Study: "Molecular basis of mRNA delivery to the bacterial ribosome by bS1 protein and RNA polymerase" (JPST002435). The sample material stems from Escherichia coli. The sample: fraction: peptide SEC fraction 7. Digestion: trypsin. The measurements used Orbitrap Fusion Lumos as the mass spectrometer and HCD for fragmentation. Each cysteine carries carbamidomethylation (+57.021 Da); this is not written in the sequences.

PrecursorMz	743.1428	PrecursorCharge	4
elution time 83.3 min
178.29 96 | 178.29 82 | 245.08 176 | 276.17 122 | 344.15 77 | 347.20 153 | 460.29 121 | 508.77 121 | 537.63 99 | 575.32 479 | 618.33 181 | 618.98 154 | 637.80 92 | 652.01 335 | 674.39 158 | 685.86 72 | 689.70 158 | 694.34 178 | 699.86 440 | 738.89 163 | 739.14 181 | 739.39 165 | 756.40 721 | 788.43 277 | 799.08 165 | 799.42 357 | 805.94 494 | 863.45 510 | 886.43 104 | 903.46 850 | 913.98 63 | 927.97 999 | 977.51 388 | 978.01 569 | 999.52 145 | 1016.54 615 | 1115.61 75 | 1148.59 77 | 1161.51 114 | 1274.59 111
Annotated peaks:
mz,ion
245.08,DE internal
276.17,y2
344.15,VDE internal
347.20,y3
460.29,y4
508.77,y9^2
537.63,b15^3
575.32,y5
618.33,b12^2
618.98,b17^3
652.01,b18^3
674.39,y6
689.70,b19^3
699.86,b13^2
738.89,precursor-NH3^4
739.14,precursor-NH3^4 isotope
739.39,precursor-NH3^4 2nd isotope
756.40,b14^2
788.43,y7
799.08,b22^3
799.42,b22^3 isotope
805.94,b15^2
863.45,b16^2
886.43,y8-NH3
903.46,y8
927.97,b17^2
977.51,b18^2
978.01,b18^2 isotope
999.52,y9-NH3
1016.54,y9
1115.61,y10
1148.59,b21^2
Proposed sequence: RLAGINASHLSDYLVDEVLDNVDLATR [99%]
Mods: none
Formula: C128H209N37O44
Theoretical neutral mass: 2968.5254 Da
Error: +5.6 ppm
Cleavages seen: 14 of 26
Protein: HTH-type transcriptional regulator MalT (malT, Q8X701)
Position in protein: 242-268
Taxon: Escherichia coli